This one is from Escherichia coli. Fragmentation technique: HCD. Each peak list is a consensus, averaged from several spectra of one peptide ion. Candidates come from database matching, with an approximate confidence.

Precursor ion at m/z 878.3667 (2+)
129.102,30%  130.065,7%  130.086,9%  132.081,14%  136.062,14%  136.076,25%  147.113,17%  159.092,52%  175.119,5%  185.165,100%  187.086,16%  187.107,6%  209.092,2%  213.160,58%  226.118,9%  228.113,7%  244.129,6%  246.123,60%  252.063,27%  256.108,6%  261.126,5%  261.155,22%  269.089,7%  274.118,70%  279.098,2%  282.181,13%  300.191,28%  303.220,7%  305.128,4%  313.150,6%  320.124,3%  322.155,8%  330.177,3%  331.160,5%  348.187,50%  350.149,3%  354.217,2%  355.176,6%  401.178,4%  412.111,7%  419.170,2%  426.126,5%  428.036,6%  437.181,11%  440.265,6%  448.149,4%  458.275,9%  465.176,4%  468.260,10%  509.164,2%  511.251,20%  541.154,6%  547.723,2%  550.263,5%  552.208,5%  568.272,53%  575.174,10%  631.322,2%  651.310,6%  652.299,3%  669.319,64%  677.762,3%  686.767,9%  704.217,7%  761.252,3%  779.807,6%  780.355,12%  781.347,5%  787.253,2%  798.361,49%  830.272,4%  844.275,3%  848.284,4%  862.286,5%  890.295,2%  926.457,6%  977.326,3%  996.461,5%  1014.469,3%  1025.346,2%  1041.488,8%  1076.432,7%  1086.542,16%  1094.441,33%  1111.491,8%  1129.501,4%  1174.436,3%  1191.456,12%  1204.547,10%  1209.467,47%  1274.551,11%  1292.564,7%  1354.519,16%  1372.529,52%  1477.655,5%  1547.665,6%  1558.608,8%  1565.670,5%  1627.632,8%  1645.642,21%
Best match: LVSWY[+79.9663]DNETGYSNK (prob. 0.50); LVS[+79.9663]WYDNETGYSNK (prob. 0.50)
The site of the modification is ambiguous.
Ions assigned (first sequence):
- 147.11: y1 +K
- 261.16: y2 +N
- 348.19: y3 +S
- 511.25: y4 +Y
- 568.27: y5 +G
- 669.32: y6 +T
- 798.36: y7 +E
- 213.16: b2 +LV
- 300.19: b3 +S
- 129.10: y1-H2O
- 130.09: y1-NH3
- 244.13: y2-NH3
- 330.18: y3-H2O
- 331.16: y3-NH3
- 550.26: y5-H2O
- 651.31: y6-H2O
- 652.30: y6-NH3
- 780.36: y7-H2O
- 282.18: b3-H2O
- 468.26: b4-H2O
- 185.17: a2
- 187.11: internal VS
- 246.12: internal SW-CO
- 256.11: internal SW-H2O
- 274.12: internal SW
- 136.08: Imm-Y
- 159.09: Imm-W
- 781.35: y7-H2O isotope